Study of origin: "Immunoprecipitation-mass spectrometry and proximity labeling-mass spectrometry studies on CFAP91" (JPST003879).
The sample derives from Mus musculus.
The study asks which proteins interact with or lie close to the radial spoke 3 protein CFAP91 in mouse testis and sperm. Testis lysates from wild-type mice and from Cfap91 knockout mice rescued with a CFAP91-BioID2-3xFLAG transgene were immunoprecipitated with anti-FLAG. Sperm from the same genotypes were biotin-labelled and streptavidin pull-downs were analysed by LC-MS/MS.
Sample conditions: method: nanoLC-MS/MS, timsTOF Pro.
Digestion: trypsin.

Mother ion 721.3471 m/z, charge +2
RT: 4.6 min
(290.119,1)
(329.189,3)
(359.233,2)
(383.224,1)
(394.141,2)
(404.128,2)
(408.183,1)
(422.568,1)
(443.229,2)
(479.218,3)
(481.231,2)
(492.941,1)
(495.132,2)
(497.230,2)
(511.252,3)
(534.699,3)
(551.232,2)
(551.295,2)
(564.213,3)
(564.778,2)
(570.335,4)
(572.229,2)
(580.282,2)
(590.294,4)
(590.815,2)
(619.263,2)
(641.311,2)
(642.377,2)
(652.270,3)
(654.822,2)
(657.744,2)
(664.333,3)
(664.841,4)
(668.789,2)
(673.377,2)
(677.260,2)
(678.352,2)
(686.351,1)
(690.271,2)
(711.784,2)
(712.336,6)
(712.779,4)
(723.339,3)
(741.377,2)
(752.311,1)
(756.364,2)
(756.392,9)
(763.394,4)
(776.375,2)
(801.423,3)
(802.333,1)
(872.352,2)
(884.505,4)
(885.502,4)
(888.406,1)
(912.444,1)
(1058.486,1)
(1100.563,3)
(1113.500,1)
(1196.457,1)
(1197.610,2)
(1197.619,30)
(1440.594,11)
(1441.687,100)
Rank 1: DEPSEKDALQPGR
Certainty: secure
Not ruled out: none
Mods: none | Elemental formula: C59H96N18O24 | Cleavages seen: 6 of 12 | Order not fixed by the main ion series: D1-E2, S4-E5, D7-A8, L9-Q10, P11-R13
Marked peaks: precursor 1441.69; y11 1197.62; y7 756.39; precursor-H2O^2 712.34; y5 570.34; y8+i 885.50; y8 884.51; y3 329.19; y10 1100.56; y12-H2O^2 654.82; b8 872.35; b10 1113.50